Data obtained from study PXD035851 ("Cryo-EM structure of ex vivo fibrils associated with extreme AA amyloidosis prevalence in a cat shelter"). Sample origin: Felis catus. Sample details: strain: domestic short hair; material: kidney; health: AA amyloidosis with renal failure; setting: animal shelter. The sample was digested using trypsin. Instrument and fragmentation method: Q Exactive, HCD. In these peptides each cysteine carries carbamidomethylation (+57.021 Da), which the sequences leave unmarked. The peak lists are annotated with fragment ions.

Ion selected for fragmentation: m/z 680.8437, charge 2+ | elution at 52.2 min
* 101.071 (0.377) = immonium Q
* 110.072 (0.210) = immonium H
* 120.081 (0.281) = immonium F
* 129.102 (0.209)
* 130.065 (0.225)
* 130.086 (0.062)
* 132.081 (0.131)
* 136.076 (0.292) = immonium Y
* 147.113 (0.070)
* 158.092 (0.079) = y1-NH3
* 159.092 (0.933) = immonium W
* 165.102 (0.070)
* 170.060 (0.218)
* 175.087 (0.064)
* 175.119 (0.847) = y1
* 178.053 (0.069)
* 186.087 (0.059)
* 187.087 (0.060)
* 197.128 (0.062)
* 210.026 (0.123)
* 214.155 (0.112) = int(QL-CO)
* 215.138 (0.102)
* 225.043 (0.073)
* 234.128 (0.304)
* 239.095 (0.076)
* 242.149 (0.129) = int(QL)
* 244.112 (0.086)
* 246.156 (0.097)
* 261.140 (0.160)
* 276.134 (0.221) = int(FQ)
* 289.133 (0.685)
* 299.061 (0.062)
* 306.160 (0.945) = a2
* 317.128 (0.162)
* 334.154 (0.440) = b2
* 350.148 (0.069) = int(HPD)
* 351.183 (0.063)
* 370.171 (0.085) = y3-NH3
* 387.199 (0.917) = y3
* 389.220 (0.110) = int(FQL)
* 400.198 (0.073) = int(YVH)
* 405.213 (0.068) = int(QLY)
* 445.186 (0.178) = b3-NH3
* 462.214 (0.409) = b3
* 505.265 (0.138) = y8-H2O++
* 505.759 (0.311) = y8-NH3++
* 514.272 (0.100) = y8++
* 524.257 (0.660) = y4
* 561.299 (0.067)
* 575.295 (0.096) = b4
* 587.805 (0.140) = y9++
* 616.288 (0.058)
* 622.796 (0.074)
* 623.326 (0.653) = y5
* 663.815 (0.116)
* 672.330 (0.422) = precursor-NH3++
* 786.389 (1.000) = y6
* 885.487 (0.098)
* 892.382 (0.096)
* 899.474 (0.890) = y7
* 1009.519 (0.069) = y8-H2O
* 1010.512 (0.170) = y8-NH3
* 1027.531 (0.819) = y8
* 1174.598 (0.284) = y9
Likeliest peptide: WFQLYVHPDR
Posterior probability: 0.99
Calculated monoisotopic mass: 1359.6724 Da | Precursor error: +0.3 ppm | Protein: FMN hydroxy acid dehydrogenase domain-containing protein (HAO2, A0ABI8A0E3) | Protein's organism: Felis catus | Precursor neutral mass: 1359.673 Da | Order taken from the database: P8-D9